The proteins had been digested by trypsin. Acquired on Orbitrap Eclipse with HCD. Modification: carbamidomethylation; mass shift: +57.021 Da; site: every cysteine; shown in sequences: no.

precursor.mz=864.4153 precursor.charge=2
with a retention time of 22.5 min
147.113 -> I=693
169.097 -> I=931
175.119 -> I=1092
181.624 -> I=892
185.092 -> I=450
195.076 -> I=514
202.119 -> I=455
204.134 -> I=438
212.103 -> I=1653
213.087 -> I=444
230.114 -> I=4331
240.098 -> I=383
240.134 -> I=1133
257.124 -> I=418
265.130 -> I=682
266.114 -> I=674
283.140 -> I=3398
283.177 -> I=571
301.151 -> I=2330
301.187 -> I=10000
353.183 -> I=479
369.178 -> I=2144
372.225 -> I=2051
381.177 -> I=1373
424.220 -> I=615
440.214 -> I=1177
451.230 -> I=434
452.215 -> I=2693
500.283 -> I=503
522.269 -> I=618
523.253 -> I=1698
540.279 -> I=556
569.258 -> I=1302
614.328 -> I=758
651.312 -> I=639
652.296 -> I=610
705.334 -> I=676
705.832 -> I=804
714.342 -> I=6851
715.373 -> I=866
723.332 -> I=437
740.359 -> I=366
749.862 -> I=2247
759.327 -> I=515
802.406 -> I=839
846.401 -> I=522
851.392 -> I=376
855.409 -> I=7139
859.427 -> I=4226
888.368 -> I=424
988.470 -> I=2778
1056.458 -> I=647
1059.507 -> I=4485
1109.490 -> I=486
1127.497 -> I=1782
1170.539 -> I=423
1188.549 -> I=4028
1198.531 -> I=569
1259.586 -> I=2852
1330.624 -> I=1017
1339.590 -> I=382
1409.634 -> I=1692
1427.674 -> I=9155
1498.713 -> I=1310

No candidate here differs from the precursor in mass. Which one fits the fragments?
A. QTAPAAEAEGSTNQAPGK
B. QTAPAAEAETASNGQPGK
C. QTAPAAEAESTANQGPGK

A, peptide QTAPAAEAEGSTNQAPGK.

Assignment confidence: 0.99
Assignments: 301.187 y3, 1427.674 y15, 855.409 precursor-H2O++, 714.342 y15++, 1059.507 y11, 230.114 b2, 859.427 y9, 1188.549 y12, 283.140 b3-H2O, 1259.586 y13, 988.470 y10, 452.215 b5-NH3, 301.151 b3, 749.862 y16++, 369.178 internal-PAAE, 372.225 y4, 523.253 b6-NH3, 1409.634 b15-H2O, 212.103 b2-H2O, 381.177 b4-NH3, 1498.713 y16, 569.258 internal-PAAEAE, 440.214 internal-PAAEA, 240.134 internal-APA, 1330.624 y14, 169.097 internal-AP, 715.373 y7, 802.406 y8, 705.832 y15-NH3++, 614.328 y6, 147.113 y1, 705.334 y15-H2O++, 651.312 b7-H2O, 522.269 b6-H2O, 652.296 b7-NH3, 283.177 y3-H2O, 540.279 b6, 500.283 y5, 202.119 a2, 213.087 b2-NH3, 204.134 y2, 723.332 b8-NH3, 451.230 b5-H2O, 1170.539 y12-H2O, 851.392 b9-H2O, 740.359 b8